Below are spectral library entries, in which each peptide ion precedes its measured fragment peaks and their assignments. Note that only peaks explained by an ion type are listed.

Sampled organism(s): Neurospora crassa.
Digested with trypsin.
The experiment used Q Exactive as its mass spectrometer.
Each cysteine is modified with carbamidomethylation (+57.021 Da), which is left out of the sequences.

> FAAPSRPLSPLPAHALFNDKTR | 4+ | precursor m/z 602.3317
110.072: 0.47 Imm-H
120.081: 1.00 Imm-F
141.103: 0.03 int AP-28
169.098: 0.03 int AP
173.129: 0.05 int LS-28
175.119: 0.10 y1
181.110: 0.03 int AH-28
191.118: 0.38 a2
201.124: 0.04 int LS
209.104: 0.10 int AH
219.113: 0.37 b2
290.150: 0.04 b3
306.157: 0.04 int PAH
377.195: 0.03 int PAHA
404.265: 0.13 y3
551.293: 0.10 y9^2
633.335: 0.05 y5
635.338: 0.09 y11^2
638.363: 0.06 int PSRPLS
780.401: 0.15 y6
893.486: 0.22 y7
964.523: 0.24 y8
1010.551: 0.03 y18^2
1101.583: 0.06 y9
1172.605: 0.03 y10
1269.678: 0.06 y11
Certainty: high, 99%